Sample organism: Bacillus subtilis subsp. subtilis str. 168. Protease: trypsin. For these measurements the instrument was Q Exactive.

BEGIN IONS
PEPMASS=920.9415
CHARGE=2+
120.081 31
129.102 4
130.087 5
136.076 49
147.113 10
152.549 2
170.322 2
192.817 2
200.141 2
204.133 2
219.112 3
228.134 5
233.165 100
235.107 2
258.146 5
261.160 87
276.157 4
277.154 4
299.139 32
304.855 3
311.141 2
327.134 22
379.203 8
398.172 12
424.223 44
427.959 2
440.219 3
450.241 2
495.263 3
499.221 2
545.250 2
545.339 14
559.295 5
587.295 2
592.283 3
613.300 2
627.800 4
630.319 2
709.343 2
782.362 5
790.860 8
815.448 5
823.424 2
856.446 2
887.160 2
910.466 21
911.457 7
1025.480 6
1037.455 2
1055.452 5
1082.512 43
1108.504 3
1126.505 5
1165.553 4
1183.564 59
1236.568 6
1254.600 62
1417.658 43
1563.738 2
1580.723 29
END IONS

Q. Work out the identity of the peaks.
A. 147.113 y1; 276.157 y2; 545.339 y4; 823.424 y6; 910.466 y7; 1025.480 y8; 1082.512 y9; 1183.564 y10; 592.283 y10++; 1254.600 y11; 627.800 y11++; 1417.658 y12; 709.343 y12++; 1580.723 y13; 790.860 y13++; 261.160 b2; 424.223 b3; 587.295 b4; 129.102 y1-H2O; 130.087 y1-NH3; 258.146 y2-H2O; 1165.553 y10-H2O; 1236.568 y11-H2O; 782.362 y13-NH3++; 233.165 a2; 559.295 a4; 235.107 internal-YA; 277.154 internal-IY; 299.139 internal-YY-CO; 327.134 internal-YY; 398.172 internal-YYA; 440.219 internal-IYY; 499.221 internal-YYAT; 120.081 Imm-F; 136.076 Imm-Y

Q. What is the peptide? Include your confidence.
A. FIYYATGDSYDRIEK (prob. 0.99)

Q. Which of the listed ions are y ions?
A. y1, y2, y4, y6, y7, y8, y9, y10, y11, y12 and y13.